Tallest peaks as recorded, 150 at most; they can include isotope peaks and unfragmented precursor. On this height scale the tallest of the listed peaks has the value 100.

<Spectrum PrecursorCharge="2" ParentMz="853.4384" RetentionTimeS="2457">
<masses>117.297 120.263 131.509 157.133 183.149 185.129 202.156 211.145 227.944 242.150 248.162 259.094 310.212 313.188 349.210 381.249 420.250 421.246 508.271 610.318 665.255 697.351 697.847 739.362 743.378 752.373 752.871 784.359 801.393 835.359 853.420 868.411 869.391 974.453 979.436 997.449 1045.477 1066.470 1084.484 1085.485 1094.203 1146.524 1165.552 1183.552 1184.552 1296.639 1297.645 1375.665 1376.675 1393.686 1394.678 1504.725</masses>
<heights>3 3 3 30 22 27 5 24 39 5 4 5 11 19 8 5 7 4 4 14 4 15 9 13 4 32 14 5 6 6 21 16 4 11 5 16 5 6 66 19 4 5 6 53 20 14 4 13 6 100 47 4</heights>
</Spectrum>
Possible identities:
- ALQPIVSEEEW(+3.99)ATTK | 0.90
PTMs: oxidation to kynurenine on W11
Molecular formula: C75H120N18O27
Calculated monoisotopic mass: 1704.8570 Da
Precursor error: +3.1 ppm
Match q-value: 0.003
Protein match: Carnitine O-acetyltransferase (Crat, A0AAX6PDB6)
Residues: 109-123
Organism: Heterocephalus glaber
Observed mass: 1704.862 Da
What each peak is: 248.162 -> y(2), 349.210 -> y(3), 420.250 -> y(4), 610.318 -> y(5), 739.362 -> y(6), 868.411 -> y(7), 997.449 -> y(8), 1084.484 -> y(9), 1183.552 -> y(10), 1296.639 -> y(11), 1393.686 -> y(12), 697.351 -> y(12)++, 185.129 -> b(2), 313.188 -> b(3), 979.436 -> y(8)-H2O, 1066.470 -> y(9)-H2O, 1165.552 -> y(10)-H2O, 1375.665 -> y(12)-H2O, 1504.725 -> y(13)-NH3, 752.373 -> y(13)-H2O++, 157.133 -> a(2), 183.149 -> internal-PI-CO, 211.145 -> internal-PI, 242.150 -> internal-LQ, 259.094 -> internal-EE, 310.212 -> internal-PIV, 697.847 -> y(12)++ 13C, 752.871 -> y(13)-H2O++ 13C, 1085.485 -> y(9) 13C, 1184.552 -> y(10) 13C, 1297.645 -> y(11) 13C, 1376.675 -> y(12)-H2O 13C, 1394.678 -> y(12) 13C

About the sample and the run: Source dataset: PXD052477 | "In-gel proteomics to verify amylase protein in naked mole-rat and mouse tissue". The study covers Mus musculus and Heterocephalus glaber. Experimental condition: extract: in-gel tryptic digest. Digested with trypsin. The fragmentation method was HCD, and the measurements were made on Orbitrap Exploris 480.